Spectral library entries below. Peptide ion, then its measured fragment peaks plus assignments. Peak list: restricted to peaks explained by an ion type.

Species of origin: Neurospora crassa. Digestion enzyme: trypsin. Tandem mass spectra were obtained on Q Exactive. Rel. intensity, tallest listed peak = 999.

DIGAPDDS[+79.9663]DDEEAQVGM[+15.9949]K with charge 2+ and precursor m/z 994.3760
129.102 514 y1-H2O
147.114 416 y1
201.123 780 a2
226.119 89 int(GAP)
229.119 493 b2
286.140 999 b3
287.173 276 y3-CH4SO
294.149 80 y2
328.115 352 int(PDD)
351.171 536 y3
357.171 94 b4
386.243 115 y4-CH4SO
450.241 141 y4
561.262 72 y5-NH3
585.336 267 y6-CH4SO
649.333 78 y6
767.300 103 y14-H3PO4^2
778.388 110 y7
Confidence: high